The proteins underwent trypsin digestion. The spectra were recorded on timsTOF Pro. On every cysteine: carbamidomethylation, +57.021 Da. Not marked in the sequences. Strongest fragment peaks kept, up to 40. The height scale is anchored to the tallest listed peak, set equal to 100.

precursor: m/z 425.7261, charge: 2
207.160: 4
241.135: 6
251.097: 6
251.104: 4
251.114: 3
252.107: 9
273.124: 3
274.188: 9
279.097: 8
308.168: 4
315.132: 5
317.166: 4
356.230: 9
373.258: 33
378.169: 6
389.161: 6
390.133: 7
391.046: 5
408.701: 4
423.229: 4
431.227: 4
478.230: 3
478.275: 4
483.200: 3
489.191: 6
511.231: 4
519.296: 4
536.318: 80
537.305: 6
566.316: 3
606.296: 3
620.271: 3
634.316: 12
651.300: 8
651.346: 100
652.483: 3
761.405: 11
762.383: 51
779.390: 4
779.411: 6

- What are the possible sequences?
  AQDYVVR
Assignment confidence: near certain, 99%

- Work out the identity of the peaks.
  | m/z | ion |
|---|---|
| 251.104 | DY-CO internal |
| 274.188 | y2 |
| 279.097 | DY internal |
| 315.132 | b3 |
| 317.166 | y5-H2O++ |
| 356.230 | y3-NH3 |
| 373.258 | y3 |
| 378.169 | DYV internal |
| 519.296 | y4-NH3 |
| 536.318 | y4 |
| 634.316 | y5-NH3 |
| 651.346 | y5 |
| 761.405 | y6-H2O |
| 762.383 | y6-NH3 |
| 779.411 | y6 |

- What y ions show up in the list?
  y2, y3, y4, y5 and y6.

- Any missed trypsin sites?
  Zero missed sites.